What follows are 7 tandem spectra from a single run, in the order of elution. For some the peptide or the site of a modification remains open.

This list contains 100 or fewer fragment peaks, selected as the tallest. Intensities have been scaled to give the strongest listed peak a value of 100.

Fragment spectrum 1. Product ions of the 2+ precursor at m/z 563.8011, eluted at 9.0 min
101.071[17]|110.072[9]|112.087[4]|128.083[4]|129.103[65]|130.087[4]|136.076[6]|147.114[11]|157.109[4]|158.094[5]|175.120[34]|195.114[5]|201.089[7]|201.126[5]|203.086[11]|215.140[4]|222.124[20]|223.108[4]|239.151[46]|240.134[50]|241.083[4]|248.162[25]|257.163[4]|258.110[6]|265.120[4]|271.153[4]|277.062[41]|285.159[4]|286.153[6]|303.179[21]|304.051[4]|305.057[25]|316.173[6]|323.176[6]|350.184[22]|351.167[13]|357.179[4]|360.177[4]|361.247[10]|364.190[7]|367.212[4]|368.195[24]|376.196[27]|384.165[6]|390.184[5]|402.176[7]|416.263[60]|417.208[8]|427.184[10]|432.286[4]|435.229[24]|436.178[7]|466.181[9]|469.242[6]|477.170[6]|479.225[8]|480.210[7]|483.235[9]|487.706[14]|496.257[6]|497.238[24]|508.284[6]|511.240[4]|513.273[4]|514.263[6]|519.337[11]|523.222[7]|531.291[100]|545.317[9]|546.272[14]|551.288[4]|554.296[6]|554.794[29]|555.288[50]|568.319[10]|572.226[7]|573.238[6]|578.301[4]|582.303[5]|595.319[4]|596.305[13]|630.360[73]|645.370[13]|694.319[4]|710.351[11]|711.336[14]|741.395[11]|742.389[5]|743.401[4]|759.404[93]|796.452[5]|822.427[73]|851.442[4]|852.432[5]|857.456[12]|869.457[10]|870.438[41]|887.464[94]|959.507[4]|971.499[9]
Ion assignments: 175.120 (y(1) +R) | 303.179 (y(2) +Q) | 416.263 (y(3) +I) | 531.291 (y(4) +D) | 630.360 (y(5) +V) | 759.404 (y(6) +E) | 887.464 (y(7) +Q) | 508.284 (y(8)^2+ +K) | 240.134 (b(2) +[-17.0265]-QK) | 368.195 (b(3) +Q) | 497.238 (b(4) +E) | 596.305 (b(5) +V) | 711.336 (b(6) +D) | 157.109 (y(1)-18) | 158.094 (y(1)-17) | 286.153 (y(2)-17) | 514.263 (y(4)-17) | 741.395 (y(6)-18) | 869.457 (y(7)-18) | 870.438 (y(7)-17) | 435.229 (y(7)-18^2+) | 222.124 (b(2)-18) | 223.108 (b(2)-17) | 350.184 (b(3)-18) | 351.167 (b(3)-17) | 479.225 (b(4)-18) | 480.210 (b(4)-17) | 578.301 (b(5)-18) | 469.242 (a(4)) | 554.794 (prec-18^2+) | 555.288 (prec-17^2+) | 257.163 (internal KQ) | 258.110 (internal QE) | 357.179 (internal QEV) | 101.071 (Q immonium) | 112.087 (R-17 immonium)
Possible identities:
#1 [-17.0265]-QKQEVDIQR	0.99
Mods: cyclisation to pyroglutamate on the N-terminus; Chemical formula: C47H79N15O17; Share of listed intensity explained: 57%; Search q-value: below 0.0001; Precursor neutral mass: 1125.588 Da

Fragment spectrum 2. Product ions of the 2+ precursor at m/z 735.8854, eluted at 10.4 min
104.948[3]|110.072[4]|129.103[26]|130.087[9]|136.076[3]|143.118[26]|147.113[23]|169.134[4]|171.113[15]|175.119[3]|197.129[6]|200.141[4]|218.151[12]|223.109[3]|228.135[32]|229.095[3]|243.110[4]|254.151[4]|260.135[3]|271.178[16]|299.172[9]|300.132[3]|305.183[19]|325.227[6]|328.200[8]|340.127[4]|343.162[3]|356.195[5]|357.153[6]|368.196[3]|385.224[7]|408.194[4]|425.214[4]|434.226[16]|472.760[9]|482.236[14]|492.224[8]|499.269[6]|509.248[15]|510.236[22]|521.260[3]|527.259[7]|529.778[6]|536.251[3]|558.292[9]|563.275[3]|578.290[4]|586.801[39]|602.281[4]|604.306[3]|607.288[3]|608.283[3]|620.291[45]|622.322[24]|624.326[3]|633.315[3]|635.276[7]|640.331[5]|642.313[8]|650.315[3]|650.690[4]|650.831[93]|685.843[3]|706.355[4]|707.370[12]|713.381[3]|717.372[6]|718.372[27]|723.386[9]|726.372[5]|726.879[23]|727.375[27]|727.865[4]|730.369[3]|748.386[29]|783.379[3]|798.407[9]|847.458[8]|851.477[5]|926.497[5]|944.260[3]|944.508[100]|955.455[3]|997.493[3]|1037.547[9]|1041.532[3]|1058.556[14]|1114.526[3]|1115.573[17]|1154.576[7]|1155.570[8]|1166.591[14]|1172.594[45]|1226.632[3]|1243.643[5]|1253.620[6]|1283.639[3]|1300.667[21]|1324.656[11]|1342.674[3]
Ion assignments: 147.113 (y(1) +K) | 218.151 (y(2) +A) | 305.183 (y(3) +S) | 434.226 (y(4) +E) | 563.275 (y(5) +E) | 620.291 (y(6) +G) | 748.386 (y(7) +K) | 847.458 (y(8) +V) | 944.508 (y(9) +P) | 472.760 (y(9)^2+) | 1058.556 (y(10) +N) | 529.778 (y(10)^2+) | 1115.573 (y(11) +G) | 558.292 (y(11)^2+) | 1172.594 (y(12) +G) | 586.801 (y(12)^2+) | 1243.643 (y(13) +A) | 622.322 (y(13)^2+) | 650.831 (y(14)^2+ +G) | 707.370 (y(15)^2+ +L) | 171.113 (b(2) +GL) | 228.135 (b(3) +G) | 299.172 (b(4) +A) | 356.195 (b(5) +G) | 527.259 (b(7) +GN) | 723.386 (b(9) +PV) | 851.477 (b(10) +K) | 1037.547 (b(12) +GE) | 1166.591 (b(13) +E) | 1253.620 (b(14) +S) | 1324.656 (b(15) +A) | 129.103 (y(1)-18) | 130.087 (y(1)-17) | 602.281 (y(6)-18) | 926.497 (y(9)-18) | 1041.532 (y(10)-17) | 1154.576 (y(12)-18) | 1155.570 (y(12)-17) | 578.290 (y(12)-17^2+) | 1283.639 (y(14)-17) | 642.313 (y(14)-17^2+) | 509.248 (b(7)-18) | 510.236 (b(7)-17) | 607.288 (b(8)-17) | 706.355 (b(9)-17) | 143.118 (a(2)) | 200.141 (a(3)) | 271.178 (a(4)) | 328.200 (a(5)) | 726.879 (prec-18^2+) | 727.375 (prec-17^2+) | 169.134 (internal PV-28) | 197.129 (internal PV) | 229.095 (internal GGN) | 243.110 (internal GAGG) | 300.132 (internal AGGN) | 325.227 (internal PVK) | 368.196 (internal GNPV) | 640.331 (internal PVKGEE)
Possible identities:
#1 GLGAGGNPVKGEESAK	0.99
Mods: none; Chemical formula: C61H103N19O23; Share of listed intensity explained: 81%; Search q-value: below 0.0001; Precursor neutral mass: 1469.756 Da

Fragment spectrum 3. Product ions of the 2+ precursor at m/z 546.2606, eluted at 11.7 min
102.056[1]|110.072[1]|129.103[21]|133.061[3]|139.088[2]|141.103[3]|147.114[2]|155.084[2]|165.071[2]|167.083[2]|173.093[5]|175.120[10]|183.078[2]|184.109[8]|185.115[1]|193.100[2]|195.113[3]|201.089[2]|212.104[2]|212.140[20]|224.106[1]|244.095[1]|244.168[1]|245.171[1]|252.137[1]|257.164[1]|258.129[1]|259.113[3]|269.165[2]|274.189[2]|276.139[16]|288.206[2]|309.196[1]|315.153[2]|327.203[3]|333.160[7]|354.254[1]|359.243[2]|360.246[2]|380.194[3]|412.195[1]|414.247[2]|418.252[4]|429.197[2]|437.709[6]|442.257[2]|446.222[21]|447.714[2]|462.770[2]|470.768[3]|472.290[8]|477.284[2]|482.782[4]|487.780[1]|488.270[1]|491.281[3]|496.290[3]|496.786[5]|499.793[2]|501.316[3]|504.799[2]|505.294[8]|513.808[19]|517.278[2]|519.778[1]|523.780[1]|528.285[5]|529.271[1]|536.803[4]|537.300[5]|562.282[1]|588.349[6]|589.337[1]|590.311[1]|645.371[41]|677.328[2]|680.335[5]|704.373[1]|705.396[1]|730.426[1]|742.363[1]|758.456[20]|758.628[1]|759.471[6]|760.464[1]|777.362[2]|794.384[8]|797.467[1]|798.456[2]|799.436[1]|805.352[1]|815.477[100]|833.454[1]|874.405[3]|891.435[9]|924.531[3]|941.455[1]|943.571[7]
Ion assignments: 133.061 (y(1) +N) | 517.278 (y(4) +RVE) | 680.335 (y(5) +Y) | 794.384 (y(6) +N) | 891.435 (y(7) +P) | 446.222 (y(7)^2+) | 201.089 (b(2) +EA) | 244.095 (y(2)-18) | 777.362 (y(6)-17) | 874.405 (y(7)-17) | 437.709 (y(7)-17^2+) | 183.078 (b(2)-18) | 941.455 (b(8)-18) | 102.056 (a(1)) | 173.093 (a(2))
Possible identities:
#1 EAPNYRVEN	0.90
Mods: none; Chemical formula: C46H70N14O17; Share of listed intensity explained: 14%; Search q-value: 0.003; Precursor neutral mass: 1090.507 Da
Further peaks fit a co-eluting peptide: M[+15.9949]KGLGSNIVR, charge 2, m/z 545.81; its peaks: 175.120 (y(1)) | 274.189 (y(2)) | 276.139 (b(2)) | 333.160 (b(3)) | 501.316 (y(4)) | 588.349 (y(5)) | 645.371 (y(6)) | 758.456 (y(7)) | 815.477 (y(8)) | 943.571 (y(9))

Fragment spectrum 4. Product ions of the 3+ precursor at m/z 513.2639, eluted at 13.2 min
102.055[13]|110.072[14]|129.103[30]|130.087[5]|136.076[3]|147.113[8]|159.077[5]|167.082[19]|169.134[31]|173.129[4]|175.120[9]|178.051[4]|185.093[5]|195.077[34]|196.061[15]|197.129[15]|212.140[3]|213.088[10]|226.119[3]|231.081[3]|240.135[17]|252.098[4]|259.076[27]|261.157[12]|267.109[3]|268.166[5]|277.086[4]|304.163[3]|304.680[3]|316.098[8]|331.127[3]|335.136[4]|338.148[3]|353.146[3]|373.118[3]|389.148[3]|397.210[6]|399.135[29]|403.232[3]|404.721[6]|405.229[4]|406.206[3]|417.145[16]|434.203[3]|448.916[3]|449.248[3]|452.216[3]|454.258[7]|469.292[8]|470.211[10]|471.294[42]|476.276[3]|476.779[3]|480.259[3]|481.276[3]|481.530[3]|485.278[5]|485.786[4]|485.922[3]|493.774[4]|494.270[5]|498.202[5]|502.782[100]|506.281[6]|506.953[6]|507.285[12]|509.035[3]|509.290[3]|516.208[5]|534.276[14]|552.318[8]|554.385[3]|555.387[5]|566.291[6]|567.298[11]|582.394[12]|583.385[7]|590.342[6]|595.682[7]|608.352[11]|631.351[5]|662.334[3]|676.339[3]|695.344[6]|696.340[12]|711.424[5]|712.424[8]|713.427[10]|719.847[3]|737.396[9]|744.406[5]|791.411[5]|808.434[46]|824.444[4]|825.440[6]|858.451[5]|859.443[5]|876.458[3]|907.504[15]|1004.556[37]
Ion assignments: 147.113 (y(1) +K) | 261.157 (y(2) +N) | 471.294 (y(4) +PL) | 608.352 (y(5) +H) | 304.680 (y(5)^2+) | 737.396 (y(6) +E) | 808.434 (y(7) +A) | 404.721 (y(7)^2+) | 907.504 (y(8) +V) | 454.258 (y(8)^2+) | 1004.556 (y(9) +P) | 502.782 (y(9)^2+) | 552.318 (y(10)^2+ +V) | 631.351 (y(12)^2+ +GT) | 277.086 (b(2) +EM[+15.9949]) | 696.340 (b(13)^2+) | 129.103 (y(1)-18) | 130.087 (y(1)-17) | 791.411 (y(7)-17) | 493.774 (y(9)-18^2+) | 494.270 (y(9)-17^2+) | 213.088 (b(2)-64) | 259.076 (b(2)-18) | 316.098 (b(3)-18) | 417.145 (b(4)-18) | 102.055 (a(1)) | 159.077 (internal GT) | 169.134 (internal VP-28) | 197.129 (internal VP) | 267.109 (internal EH) | 268.166 (internal PVA) | 338.148 (internal AEH) | 397.210 (internal PVAE) | 110.072 (H immonium)
Possible identities:
#1 EM[+15.9949]GTVPVAEHPLNK	0.99
Mods: oxidation on M2; Chemical formula: C66H108N18O22S; Share of listed intensity explained: 56%; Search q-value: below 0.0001; Precursor neutral mass: 1536.770 Da

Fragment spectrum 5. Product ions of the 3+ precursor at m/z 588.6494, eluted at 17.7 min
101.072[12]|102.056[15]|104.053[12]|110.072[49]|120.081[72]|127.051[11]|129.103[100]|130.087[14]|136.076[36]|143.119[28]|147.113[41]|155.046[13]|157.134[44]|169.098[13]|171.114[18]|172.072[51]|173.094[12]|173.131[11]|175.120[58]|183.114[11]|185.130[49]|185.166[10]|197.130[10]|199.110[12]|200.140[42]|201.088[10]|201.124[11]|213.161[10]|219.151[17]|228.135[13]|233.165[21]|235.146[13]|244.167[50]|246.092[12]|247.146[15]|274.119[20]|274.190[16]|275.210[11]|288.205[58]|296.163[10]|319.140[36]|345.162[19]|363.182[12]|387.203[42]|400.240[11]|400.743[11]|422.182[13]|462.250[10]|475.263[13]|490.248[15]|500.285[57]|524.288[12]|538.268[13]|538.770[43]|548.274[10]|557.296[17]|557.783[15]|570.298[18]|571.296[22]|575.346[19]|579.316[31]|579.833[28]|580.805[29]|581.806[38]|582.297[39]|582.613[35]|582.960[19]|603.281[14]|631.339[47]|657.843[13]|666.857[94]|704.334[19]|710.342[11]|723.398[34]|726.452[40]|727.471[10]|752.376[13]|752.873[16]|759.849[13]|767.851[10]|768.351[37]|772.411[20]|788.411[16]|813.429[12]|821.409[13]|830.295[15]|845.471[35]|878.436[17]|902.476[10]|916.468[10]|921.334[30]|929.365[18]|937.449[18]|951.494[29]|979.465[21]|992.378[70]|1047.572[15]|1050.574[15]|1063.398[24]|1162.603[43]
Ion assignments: 147.113 (y(1) +K) | 275.210 (y(2) +K) | 1047.572 (y(9)) | 524.288 (y(9)^2+) | 1162.603 (y(10) +D) | 581.806 (y(10)^2+) | 631.339 (y(11)^2+ +V) | 666.857 (y(12)^2+ +A) | 723.398 (y(13)^2+ +I) | 172.072 (b(2) +GN) | 319.140 (b(3) +F) | 129.103 (y(1)-18) | 130.087 (y(1)-17) | 400.743 (y(7)-17^2+) | 657.843 (y(12)-18^2+) | 788.411 (y(14)-17^2+) | 155.046 (b(2)-17) | 102.056 (E immonium) | 120.081 (F immonium)
Possible identities:
#1 GNFIAVDDDEATIKKK	0.99
Mods: none; Chemical formula: C77H126N20O27; Share of listed intensity explained: 27%; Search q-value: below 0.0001; Precursor neutral mass: 1762.926 Da

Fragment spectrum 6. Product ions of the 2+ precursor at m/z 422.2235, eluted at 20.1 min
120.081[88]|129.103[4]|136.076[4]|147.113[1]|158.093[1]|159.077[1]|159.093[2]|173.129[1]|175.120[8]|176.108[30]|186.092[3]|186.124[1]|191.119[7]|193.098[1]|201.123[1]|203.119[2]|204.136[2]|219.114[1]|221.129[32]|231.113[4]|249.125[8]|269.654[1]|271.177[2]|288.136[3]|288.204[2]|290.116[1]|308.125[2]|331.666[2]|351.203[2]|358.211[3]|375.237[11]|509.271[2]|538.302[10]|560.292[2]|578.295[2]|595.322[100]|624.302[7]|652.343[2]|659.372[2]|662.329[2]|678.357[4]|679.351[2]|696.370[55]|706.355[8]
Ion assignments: 175.120 (y(1) +R) | 288.204 (y(2) +L) | 375.237 (y(3) +S) | 538.302 (y(4) +Y) | 269.654 (y(4)^2+) | 595.322 (y(5) +G) | 696.370 (y(6) +T) | 249.125 (b(2) +FT) | 158.093 (y(1)-17) | 271.177 (y(2)-17) | 358.211 (y(3)-17) | 578.295 (y(5)-17) | 678.357 (y(6)-18) | 231.113 (b(2)-18) | 288.136 (b(3)-18) | 221.129 (a(2)) | 159.077 (internal TG) | 173.129 (internal SL-28) | 201.123 (internal SL) | 290.116 (internal GYS-18) | 308.125 (internal GYS) | 120.081 (F immonium) | 136.076 (Y immonium)
Possible identities:
#1 FTGYSLR	0.99
Mods: none; Chemical formula: C39H58N10O11; Share of listed intensity explained: 80%; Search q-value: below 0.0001; Precursor neutral mass: 842.432 Da

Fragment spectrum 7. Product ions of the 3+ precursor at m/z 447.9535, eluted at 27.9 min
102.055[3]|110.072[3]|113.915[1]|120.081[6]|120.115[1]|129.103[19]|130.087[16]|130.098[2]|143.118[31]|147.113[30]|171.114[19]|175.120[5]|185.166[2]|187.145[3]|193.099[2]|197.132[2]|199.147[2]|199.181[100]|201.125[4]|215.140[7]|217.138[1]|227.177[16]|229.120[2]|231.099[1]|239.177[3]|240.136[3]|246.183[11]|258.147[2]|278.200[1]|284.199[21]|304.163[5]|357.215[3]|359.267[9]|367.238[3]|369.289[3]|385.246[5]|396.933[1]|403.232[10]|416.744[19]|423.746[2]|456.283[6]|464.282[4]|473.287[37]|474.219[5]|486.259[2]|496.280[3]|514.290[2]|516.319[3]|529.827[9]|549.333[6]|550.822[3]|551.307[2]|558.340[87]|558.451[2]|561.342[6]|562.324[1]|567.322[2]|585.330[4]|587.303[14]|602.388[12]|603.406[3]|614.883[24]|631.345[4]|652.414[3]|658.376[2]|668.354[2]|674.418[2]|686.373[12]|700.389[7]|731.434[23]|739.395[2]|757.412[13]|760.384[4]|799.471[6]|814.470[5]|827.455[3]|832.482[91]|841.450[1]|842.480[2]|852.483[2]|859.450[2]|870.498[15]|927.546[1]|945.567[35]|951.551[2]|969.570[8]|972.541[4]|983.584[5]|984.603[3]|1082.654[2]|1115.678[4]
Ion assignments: 147.113 (y(1) +K) | 246.183 (y(2) +V) | 359.267 (y(3) +I) | 602.388 (y(5) +KD) | 731.434 (y(6) +E) | 832.482 (y(7) +T) | 416.744 (y(7)^2+) | 945.567 (y(8) +I) | 473.287 (y(8)^2+) | 529.827 (y(9)^2+ +L) | 1115.678 (y(10) +G) | 558.340 (y(10)^2+) | 614.883 (y(11)^2+ +I) | 227.177 (b(2) +LI) | 284.199 (b(3) +G) | 983.584 (b(9)) | 129.103 (y(1)-18) | 130.087 (y(1)-17) | 456.283 (y(4)-18) | 357.215 (y(6)-18^2+) | 814.470 (y(7)-18) | 464.282 (y(8)-18^2+) | 549.333 (y(10)-18^2+) | 199.181 (a(2)) | 143.118 (internal IG-28) | 171.114 (internal IG) | 187.145 (internal IT-28) | 201.125 (internal DI-28) | 215.140 (internal IT) | 229.120 (internal DI) | 231.099 (internal TE) | 240.136 (internal EK-18) | 258.147 (internal EK) | 385.246 (internal GLIT) | 474.219 (internal TEKD) | 486.259 (internal EKDI) | 102.055 (E immonium)
Possible identities:
#1 LIGLITEKDIVK	0.50
#2 LIGLLTEKDIVK	0.50
Precursor neutral mass: 1340.839 Da

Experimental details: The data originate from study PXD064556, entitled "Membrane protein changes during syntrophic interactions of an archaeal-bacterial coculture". Species listed for the study: Nitratidesulfovibrio vulgaris str. Hildenborough and Methanococcus maripaludis S2. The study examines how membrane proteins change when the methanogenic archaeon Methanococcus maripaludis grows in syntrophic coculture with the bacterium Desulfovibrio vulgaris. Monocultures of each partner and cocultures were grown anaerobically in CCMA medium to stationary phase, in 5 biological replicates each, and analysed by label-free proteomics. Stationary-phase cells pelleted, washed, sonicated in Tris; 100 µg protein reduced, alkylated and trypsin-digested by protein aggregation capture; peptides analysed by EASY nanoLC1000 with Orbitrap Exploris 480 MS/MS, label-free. Sample conditions: material: whole cells; medium: CCMA medium, anaerobic, 37 °C; time: stationary phase. Digestion of the proteins employed trypsin. Instrument: Orbitrap Exploris 480; fragmentation: HCD.